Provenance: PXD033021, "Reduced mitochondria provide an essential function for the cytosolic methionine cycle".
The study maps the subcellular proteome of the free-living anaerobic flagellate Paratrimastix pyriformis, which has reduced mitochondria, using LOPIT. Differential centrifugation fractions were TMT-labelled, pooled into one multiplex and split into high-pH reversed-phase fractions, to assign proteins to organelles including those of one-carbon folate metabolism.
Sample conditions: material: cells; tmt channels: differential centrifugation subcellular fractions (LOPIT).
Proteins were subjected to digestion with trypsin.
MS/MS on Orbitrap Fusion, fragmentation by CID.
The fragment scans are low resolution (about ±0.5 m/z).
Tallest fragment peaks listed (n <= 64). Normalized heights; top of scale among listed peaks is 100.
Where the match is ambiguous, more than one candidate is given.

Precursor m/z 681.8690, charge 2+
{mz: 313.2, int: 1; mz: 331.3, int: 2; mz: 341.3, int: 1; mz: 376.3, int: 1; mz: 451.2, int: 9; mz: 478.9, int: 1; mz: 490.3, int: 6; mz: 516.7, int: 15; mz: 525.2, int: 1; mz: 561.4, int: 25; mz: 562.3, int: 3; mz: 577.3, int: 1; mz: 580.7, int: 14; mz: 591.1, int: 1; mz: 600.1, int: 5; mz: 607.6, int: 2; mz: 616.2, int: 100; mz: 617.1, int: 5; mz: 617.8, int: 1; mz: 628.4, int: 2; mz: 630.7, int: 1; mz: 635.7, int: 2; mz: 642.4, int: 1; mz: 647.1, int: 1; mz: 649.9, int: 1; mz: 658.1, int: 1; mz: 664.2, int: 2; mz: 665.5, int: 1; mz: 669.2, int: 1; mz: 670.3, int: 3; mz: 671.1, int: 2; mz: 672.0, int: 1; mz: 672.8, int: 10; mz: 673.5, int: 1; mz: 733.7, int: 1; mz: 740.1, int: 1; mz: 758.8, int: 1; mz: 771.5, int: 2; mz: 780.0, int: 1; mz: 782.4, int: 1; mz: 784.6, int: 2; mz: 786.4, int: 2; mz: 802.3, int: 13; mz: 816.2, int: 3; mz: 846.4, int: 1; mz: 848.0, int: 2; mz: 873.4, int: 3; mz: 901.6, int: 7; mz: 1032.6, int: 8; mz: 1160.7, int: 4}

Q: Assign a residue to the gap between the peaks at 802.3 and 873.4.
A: Gap: 71.1 | Match: alanine (A) | Residue mass: 71.0

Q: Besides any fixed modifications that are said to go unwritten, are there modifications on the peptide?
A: Yes. Reportable: a TMT 6/10/11-plex tag on the N-terminus.

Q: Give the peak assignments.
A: [(802.3, "y7"), (873.4, "y8 +A"), (490.3, "b2 +(tmt)-FL"), (561.4, "b3 +A"), (786.4, "b5 +PQ"), (901.6, "b6 +D"), (1032.6, "b7 +M"), (1160.7, "b8 +Q"), (672.8, "precursor-H2O++"), (562.3, "b3 M+1")]

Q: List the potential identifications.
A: (tmt)-FLAPQDMQAL
Certainty: very strong
Could also be: n/a

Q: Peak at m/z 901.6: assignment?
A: m/z 901.6 represents b6, namely the first 6 residues (FLAPQD), charge 1+.

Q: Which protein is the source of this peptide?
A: Nuclear pore protein (PAPYR_2077, A0ABQ8UST2), residues 531 to 540.

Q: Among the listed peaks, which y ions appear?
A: y7 and y8.

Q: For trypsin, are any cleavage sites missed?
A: Missed cleavages: none.